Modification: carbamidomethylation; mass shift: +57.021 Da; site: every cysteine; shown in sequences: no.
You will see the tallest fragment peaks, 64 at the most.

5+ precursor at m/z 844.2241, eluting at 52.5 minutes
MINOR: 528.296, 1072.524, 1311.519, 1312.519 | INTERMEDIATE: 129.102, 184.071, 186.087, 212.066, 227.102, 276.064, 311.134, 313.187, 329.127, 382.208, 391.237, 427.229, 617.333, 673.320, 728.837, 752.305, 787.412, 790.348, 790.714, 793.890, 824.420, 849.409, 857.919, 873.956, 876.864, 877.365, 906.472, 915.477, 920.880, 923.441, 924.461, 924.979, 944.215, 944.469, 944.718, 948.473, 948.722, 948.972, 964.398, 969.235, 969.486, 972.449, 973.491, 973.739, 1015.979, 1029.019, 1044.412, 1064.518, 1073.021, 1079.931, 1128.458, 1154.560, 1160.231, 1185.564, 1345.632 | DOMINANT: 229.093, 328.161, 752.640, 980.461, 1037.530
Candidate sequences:
* NNVVPSKPGASAISHTVSTPELANMQLQGSHNYSTAHMLK - fairly high
Molecular formula: C180H290N54O59S2 | Calculated mass: 4216.0794 Da | Protein: Tyrosine-protein phosphatase non-receptor type 14 (PTPN14, Q15678) | Position in protein: 521-560 | Order not fixed by the main ion series: P5-K7, P8-S18, P20-E21, G29-H31, N32-Y33, S34-A36, M38-K40
Fragment matches: 328.161 = b3; 229.093 = b2; 1037.530 = b21^2+; 980.461 = y17^2+; 313.187 = int(NVV); 793.890 = y14^2+; 427.229 = b4; 1015.979 = y18^2+; 849.409 = y15-NH3^2+; 923.441 = y16^2+; 1185.564 = y21^2+; 857.919 = y15^2+; 1345.632 = y12; 129.102 = y1-H2O; 915.477 = b27^3+; 212.066 = b2-NH3; 1160.231 = y33^3+; 311.134 = b3-NH3; 1073.021 = y19^2+ M+1; 673.320 = y12^2+; 873.956 = b18^2+; 227.102 = int(PE); 728.837 = y13-NH3^2+; 1064.518 = y9; 1029.019 = b21-NH3^2+; 186.087 = int(AN); 787.412 = y7; 790.714 = y21^3+; 391.237 = y3; 1072.524 = y19^2+; 528.296 = y4

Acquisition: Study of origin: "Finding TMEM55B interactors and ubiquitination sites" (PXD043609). The sample comes from Homo sapiens. Conditions of this sample: strain: U2OS; material: cells; genotype: overexpression of TMEM55B-GFP; extract: GFP immunoprecipitation, gel bands. Peptides were generated by digestion with trypsin. Setup: Orbitrap Fusion Lumos, HCD.